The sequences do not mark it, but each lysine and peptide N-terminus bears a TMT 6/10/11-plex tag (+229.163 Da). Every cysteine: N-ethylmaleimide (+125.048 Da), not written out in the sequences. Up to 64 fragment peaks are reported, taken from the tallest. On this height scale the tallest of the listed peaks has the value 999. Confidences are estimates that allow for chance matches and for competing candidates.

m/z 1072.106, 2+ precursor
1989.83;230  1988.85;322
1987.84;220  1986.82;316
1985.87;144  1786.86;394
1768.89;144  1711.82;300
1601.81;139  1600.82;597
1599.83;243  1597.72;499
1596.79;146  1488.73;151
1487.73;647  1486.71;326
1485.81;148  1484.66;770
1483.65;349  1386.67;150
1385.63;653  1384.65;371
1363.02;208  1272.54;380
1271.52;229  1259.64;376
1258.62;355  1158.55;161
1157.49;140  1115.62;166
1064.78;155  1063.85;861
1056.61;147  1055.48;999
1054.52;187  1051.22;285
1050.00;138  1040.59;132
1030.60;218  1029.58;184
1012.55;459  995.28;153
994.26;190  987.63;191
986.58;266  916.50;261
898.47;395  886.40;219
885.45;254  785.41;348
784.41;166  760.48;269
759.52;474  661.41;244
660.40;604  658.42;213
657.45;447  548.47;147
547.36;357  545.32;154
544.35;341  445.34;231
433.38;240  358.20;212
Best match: QSVLCGSQNIVLNGK
Match confidence: 99%
Mods: only the fixed ones; Formula: C87[13C]8H161N23[15N]2O28S; Backbone bonds with an ion: 12 of 14; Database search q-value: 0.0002; Observed mass: 2142.197 Da
Fragment ions: 433.38 [y(2)]; 547.36 [y(3)]; 660.40 [y(4)]; 759.52 [y(5)]; 986.58 [y(7)]; 1258.62 [y(10)]; 1486.71 [y(11)]; 1599.83 [y(12)]; 358.20 [b(1)]; 445.34 [b(2)]; 544.35 [b(3)]; 657.45 [b(4)]; 885.45 [b(5)]; 1029.58 [b(7)]; 1157.49 [b(8)]; 1271.52 [b(9)]; 1384.65 [b(10)]; 1483.65 [b(11)]; 1596.79 [b(12)]; 1768.89 [y(14)-NH3]; 545.32 [b(3) 13C]; 548.47 [y(3) 13C]; 658.42 [b(4) 13C]; 661.41 [y(4) 13C]; 760.48 [y(5) 13C]; 987.63 [y(7) 13C]

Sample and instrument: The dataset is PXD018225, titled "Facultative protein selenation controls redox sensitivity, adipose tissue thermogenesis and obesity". The sample was prepared from Mus musculus. Digestion of the proteins employed trypsin. Instrument: LTQ Orbitrap Velos; fragmentation: CID. The fragment scans are low resolution (about ±0.5 m/z).